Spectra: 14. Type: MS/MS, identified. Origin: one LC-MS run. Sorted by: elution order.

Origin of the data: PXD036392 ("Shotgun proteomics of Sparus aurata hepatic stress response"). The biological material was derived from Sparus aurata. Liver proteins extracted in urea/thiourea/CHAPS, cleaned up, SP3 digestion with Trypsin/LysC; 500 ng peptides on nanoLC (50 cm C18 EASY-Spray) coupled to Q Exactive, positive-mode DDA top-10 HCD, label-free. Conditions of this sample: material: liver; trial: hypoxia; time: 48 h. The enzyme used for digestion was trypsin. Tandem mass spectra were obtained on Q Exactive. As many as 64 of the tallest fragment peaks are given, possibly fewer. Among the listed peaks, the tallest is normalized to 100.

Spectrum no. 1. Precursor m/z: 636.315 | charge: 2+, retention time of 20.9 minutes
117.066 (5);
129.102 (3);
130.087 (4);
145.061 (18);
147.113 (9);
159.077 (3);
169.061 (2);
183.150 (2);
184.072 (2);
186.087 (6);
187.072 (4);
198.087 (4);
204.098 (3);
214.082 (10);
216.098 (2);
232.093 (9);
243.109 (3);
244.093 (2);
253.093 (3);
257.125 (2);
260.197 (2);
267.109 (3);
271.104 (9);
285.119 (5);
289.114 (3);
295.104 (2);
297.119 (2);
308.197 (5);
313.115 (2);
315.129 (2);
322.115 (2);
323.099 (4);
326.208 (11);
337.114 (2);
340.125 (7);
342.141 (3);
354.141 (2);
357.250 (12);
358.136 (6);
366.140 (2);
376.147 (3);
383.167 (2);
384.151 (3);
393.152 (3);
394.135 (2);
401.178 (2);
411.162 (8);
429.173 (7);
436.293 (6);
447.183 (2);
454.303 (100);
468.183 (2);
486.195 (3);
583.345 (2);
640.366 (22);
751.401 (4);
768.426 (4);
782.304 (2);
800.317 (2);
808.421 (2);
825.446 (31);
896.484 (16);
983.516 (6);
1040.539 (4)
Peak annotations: y1 +K = 147.113, y2 +I = 260.197, y3 +P = 357.250, y4 +P = 454.303, y5 +E = 583.345, y6 +G = 640.366, y7 +Q = 768.426, y8 +G = 825.446, y9 +A = 896.484, y10 +S = 983.516, y11 +G = 1040.539, b2 +SG = 145.061, b3 +S = 232.093, b4 +G = 289.114, b5 +S = 376.147, b6 +A = 447.183, y1-H2O = 129.102, y1-NH3 = 130.087, y4-H2O = 436.293, y7-NH3 = 751.401, y8-NH3 = 808.421, b3-H2O = 214.082, b4-H2O = 271.104, b5-H2O = 358.136, b6-H2O = 429.173, b7-H2O = 486.195, b10-H2O = 800.317, a2 = 117.066, a3 = 204.098, SA internal = 159.077, GE-H2O internal = 169.061, GQ internal = 186.087, GE internal = 187.072, GSA-H2O internal = 198.087, GSA internal = 216.098, GQG internal = 243.109, AGQ internal = 257.125, QGE-H2O internal = 297.119, PPI internal = 308.197, QGE internal = 315.129
Leading candidate: SGSGSAGQGEPPIK
Match confidence: near certain, 99%
Other candidates: nothing close

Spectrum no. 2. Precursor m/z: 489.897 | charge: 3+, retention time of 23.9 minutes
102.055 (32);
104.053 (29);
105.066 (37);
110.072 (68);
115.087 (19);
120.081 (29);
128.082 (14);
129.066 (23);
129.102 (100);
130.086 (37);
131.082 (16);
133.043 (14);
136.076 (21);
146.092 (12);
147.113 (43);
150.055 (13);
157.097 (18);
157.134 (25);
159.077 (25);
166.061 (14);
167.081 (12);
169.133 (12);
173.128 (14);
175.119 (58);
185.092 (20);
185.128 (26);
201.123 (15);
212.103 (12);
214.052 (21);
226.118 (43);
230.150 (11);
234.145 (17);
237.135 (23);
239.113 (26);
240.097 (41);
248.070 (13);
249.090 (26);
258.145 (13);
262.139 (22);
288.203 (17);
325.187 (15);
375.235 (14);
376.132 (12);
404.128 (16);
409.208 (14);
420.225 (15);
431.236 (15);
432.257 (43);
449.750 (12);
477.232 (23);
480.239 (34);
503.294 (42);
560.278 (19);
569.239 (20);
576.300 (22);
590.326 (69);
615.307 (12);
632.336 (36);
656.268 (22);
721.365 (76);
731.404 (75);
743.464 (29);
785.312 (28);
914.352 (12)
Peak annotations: y1 +K = 147.113, y2 +D = 262.139, y3 +F = 409.208, y4 +C(cam) = 569.239, y5 +S = 656.268, y6 +E = 785.312, y7 +E = 914.352, b2 +TK = 230.150, y1-H2O = 129.102, y1-NH3 = 130.086, imm(E) = 102.055, imm(F) = 120.081, imm(C(cam)) = 133.043
Leading candidate: TKPQVEESC(cam)FDK
Match confidence: very likely, 90%
Other candidates: nothing close
Likely co-fragmented peptide: QQMSAGSLR [z=2] - y1 = 175.119, y2 = 288.203, y3 = 375.235, y4 = 432.257, y5 = 503.294, y6 = 590.326, y7 = 721.365

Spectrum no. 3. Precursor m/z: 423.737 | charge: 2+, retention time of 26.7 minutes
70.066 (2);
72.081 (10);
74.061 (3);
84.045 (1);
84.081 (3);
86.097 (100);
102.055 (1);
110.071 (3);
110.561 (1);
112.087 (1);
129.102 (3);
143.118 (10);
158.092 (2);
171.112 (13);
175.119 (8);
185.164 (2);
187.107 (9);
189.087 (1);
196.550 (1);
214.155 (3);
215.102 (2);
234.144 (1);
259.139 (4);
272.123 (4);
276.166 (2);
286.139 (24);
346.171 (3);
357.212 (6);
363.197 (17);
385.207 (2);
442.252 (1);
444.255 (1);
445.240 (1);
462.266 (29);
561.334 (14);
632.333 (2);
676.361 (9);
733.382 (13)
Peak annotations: y1 +R = 175.119, y2 +T = 276.166, y3 +S = 363.197, y4 +V = 462.266, y5 +V = 561.334, y6 +D = 676.361, y7 +G = 733.382, b2 +LG = 171.112, b3 +D = 286.139, b4 +V = 385.207, y1-NH3 = 158.092, y2-NH3 = 259.139, y3-NH3 = 346.171, y4-H2O = 444.255, y4-NH3 = 445.240, a2 = 143.118, a4 = 357.212, VS internal = 187.107, ST internal = 189.087, DV internal = 215.102, GDV internal = 272.123, imm(V) = 72.081, imm(T) = 74.061, imm(L/I) = 86.097, imm(R-NH3) = 112.087
Leading candidate: LGDVVSTR
Match confidence: near certain, 99%
Other candidates: nothing close

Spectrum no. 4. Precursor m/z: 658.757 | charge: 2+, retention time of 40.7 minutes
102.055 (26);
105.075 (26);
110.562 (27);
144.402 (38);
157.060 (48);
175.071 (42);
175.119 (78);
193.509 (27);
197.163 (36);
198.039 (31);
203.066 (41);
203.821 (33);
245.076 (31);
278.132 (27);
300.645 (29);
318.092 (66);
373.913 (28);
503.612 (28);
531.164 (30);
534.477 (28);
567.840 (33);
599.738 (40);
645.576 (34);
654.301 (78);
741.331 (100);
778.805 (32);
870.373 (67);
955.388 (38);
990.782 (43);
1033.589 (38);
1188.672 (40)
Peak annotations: y1 +R = 175.119, y5 = 654.301, y6 +S = 741.331, y7 +E = 870.373, b2 +SD = 203.066, b3 +D = 318.092, a2 = 175.071, imm(E) = 102.055
Leading candidate: SDDEESFNMSR
Match confidence: near certain, 99%
Other candidates: nothing close

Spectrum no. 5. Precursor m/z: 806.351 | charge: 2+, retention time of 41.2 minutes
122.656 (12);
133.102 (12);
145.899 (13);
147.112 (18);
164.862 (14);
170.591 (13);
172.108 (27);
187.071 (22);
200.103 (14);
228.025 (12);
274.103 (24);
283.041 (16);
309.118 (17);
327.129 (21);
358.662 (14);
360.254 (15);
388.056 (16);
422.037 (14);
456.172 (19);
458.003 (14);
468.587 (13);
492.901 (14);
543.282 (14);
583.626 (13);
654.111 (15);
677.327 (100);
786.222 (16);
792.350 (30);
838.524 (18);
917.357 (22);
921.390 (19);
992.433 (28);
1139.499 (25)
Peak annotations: y1 +K = 147.112, y6 = 677.327, y7 +D = 792.350, y8 +E = 921.390, y9 +A = 992.433, y10 +F = 1139.499, b2 +QA = 200.103, b4-NH3 = 327.129, b5-NH3 = 456.172, b9-H2O = 917.357, a2 = 172.108, GE internal = 187.071, SGE internal = 274.103
Leading candidate: QASGEFAEDPC(cam)SSVK
Match confidence: near certain, 99%
Other candidates: nothing close

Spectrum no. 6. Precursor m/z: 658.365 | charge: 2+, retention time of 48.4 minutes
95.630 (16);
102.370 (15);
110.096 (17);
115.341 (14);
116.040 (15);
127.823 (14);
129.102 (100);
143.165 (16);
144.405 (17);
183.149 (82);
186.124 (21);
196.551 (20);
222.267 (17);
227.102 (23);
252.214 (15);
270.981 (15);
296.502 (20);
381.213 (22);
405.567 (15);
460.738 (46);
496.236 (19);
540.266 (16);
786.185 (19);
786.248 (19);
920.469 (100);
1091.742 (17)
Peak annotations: y3 +AYK = 381.213, y4 +D = 496.236, y8 = 920.469, y8^2+ = 460.738, b2 +GK = 186.124, y1-H2O = 129.102, PEVVD internal = 540.266
Leading candidate: GKPIPEVVDAYK
Match confidence: very likely, 90%
Other candidates: nothing close

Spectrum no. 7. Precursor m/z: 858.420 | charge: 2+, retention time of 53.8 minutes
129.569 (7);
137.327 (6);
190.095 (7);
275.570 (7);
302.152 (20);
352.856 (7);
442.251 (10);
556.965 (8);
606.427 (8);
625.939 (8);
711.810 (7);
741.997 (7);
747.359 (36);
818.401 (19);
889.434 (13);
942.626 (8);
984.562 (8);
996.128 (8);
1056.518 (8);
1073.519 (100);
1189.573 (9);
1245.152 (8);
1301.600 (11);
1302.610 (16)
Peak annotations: y7 = 747.359, y8 +A = 818.401, y9 +A = 889.434, y11 +PS = 1073.519, y13 +NN = 1301.600, b3 +LGM = 302.152, y13 isotope = 1302.610
Leading candidate: LGMINNPSAAPSAETSR
Match confidence: very likely, 90%
Other candidates: nothing close

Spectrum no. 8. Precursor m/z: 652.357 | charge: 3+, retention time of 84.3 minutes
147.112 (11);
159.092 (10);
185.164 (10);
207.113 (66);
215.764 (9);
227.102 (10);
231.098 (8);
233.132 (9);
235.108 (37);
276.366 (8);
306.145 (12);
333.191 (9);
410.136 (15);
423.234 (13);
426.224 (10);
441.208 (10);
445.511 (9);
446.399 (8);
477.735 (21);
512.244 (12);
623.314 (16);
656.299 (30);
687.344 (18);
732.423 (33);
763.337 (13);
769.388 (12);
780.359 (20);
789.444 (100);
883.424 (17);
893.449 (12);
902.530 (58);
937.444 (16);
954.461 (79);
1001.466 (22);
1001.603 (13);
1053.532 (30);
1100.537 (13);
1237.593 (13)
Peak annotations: y1 +K = 147.112, y7 = 732.423, y8 +G = 789.444, y9 +I = 902.530, y10 +V = 1001.603, b7 = 656.299, b8 +L = 769.388, b9 +N = 883.424, b10 +A = 954.461, b10^2+ = 477.735, b11 +V = 1053.532, b10-NH3 = 937.444
Leading candidate: SSTSGHVLNAVIGSNSLALK
Match confidence: very likely, 90%
Other candidates: nothing close
Likely co-fragmented peptide: SFATEAIHVGQEPEQWK [z=3] - b2 = 235.108, b3 = 306.145, y2 = 333.191, y5 = 687.344, y8 = 1001.466, y9 = 1100.537, y10 = 1237.593

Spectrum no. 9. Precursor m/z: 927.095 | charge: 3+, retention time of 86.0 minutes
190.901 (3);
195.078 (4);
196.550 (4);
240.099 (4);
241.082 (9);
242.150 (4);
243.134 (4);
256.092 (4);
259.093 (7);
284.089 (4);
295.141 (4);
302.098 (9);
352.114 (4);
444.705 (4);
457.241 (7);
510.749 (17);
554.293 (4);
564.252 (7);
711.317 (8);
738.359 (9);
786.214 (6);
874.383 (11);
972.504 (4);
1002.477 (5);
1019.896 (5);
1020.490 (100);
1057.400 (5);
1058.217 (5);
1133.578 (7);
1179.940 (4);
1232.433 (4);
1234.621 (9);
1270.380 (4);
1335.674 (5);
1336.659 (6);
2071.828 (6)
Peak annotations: y3 +FYK = 457.241, y6 +SGH = 738.359, y9 +PGQ = 1020.490, y9^2+ = 510.749, y10 +I = 1133.578, y11 +T = 1234.621, y12 +T = 1335.674, b3 +GDE = 302.098, y9-H2O = 1002.477, b3-H2O = 284.089, b10-H2O = 1057.400, EE-H2O internal = 241.082, LQ internal = 242.150, LE internal = 243.134, EE internal = 259.093, PGQSGH internal = 564.252
Leading candidate: GDEEEDGTLELQQTTIPGQSGHFYK
Match confidence: very likely, 90%
Other candidates: nothing close

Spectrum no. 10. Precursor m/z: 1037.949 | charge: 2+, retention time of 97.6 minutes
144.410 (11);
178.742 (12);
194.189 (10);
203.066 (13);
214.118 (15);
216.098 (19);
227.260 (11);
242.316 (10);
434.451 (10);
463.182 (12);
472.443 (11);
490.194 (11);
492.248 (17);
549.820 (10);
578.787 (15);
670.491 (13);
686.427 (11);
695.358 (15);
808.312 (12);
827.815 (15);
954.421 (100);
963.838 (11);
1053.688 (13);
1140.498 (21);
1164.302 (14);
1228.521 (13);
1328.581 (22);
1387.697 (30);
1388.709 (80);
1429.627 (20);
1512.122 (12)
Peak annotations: y4 = 492.248, y8 = 954.421, y9 +W = 1140.498, y11 +TS = 1328.581, y12 +T = 1429.627, b2 +SD = 203.066, PYSD internal = 463.182
Leading candidate: SDVNTETTSWPYSDMVDK
Match confidence: very likely, 90%
Other candidates: nothing close

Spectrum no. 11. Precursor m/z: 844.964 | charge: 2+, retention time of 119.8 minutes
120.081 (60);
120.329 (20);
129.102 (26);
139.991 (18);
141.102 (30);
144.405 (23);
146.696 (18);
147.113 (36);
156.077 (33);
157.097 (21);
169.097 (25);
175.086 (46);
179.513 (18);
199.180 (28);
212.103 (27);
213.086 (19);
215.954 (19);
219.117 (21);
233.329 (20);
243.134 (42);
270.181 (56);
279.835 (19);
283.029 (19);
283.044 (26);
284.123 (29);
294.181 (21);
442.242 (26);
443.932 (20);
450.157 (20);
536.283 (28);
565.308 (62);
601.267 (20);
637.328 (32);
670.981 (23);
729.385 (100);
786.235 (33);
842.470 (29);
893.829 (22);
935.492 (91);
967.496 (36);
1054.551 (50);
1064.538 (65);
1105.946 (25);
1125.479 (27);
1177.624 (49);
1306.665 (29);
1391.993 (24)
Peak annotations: y1 +K = 147.113, y2 +F = 294.181, y4 +NQ = 536.283, y5 +T = 637.328, y8 +GLQ = 935.492, y9 +E = 1064.538, y10 +I = 1177.624, y11 +E = 1306.665, b2 +GV = 157.097, b3 +I = 270.181, a2 = 129.102, imm(F) = 120.081
Leading candidate: GVILEIEGLQTNQFK
Match confidence: near certain, 99%
Other candidates: nothing close

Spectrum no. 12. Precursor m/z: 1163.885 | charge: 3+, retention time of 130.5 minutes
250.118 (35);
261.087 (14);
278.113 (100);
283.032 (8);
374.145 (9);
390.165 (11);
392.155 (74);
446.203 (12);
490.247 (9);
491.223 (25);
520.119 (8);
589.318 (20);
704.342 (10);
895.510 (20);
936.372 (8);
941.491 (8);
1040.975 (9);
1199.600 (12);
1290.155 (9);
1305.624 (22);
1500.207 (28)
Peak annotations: y4 = 490.247, y5 +V = 589.318, y6 +D = 704.342, y22^2+ = 1199.600, y24^2+ +PD = 1305.624, y27^2+ +PYE = 1500.207, b2 +NY = 278.113, b3 +N = 392.155, b4 +V = 491.223, b2-NH3 = 261.087, b3-H2O = 374.145, a2 = 250.118, PYE internal = 390.165
Leading candidate: NYNVPYEPDAMVRPEVSPGEEADLIDVDLDK
Match confidence: very likely, 90%
Other candidates: nothing close

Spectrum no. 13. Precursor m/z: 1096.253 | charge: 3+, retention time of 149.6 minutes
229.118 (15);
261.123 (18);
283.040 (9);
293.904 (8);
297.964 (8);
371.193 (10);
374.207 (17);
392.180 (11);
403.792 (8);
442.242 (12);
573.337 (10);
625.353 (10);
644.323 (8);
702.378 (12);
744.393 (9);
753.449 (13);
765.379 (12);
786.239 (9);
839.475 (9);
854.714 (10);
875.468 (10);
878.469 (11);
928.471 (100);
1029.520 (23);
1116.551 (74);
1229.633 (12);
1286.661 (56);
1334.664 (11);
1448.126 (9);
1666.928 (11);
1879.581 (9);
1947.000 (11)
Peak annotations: y5 = 573.337, y6 +E = 702.378, y8 +PE = 928.471, y9 +T = 1029.520, y10 +S = 1116.551, y11 +I = 1229.633, y12 +G = 1286.661, b2 +DI = 229.118, b3 +Y = 392.180, b6 +PYL = 765.379, b7 +I = 878.469, y4-H2O = 442.242, YP internal = 261.123, IQE internal = 371.193, IYP internal = 374.207, PTLAEL internal = 625.353, PYLIQE internal = 744.393
Leading candidate: DIYPYLIQELKPTLAELGISTPEELGIDR
Match confidence: very likely, 90%
Other candidates: nothing close

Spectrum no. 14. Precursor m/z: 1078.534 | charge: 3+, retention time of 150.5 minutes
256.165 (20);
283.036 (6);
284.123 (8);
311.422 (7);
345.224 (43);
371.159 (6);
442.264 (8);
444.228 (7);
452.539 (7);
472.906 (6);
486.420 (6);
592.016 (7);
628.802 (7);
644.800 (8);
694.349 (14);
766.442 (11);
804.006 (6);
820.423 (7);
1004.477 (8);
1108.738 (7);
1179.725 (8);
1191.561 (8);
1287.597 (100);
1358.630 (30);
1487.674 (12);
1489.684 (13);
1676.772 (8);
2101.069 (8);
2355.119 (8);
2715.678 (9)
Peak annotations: y3 +GIR = 345.224, y6 +FSD = 694.349, y8 +YF = 1004.477, y11 +PGE = 1287.597, y12 +A = 1358.630, y13 +E = 1487.674, b3 +ALA = 256.165, b23 = 2101.069, b9-H2O = 766.442, PGE internal = 284.123
Leading candidate: ALALGASTVMMGSLLAATSEAPGEYFFSDGIR
Match confidence: very likely, 90%
Other candidates: nothing close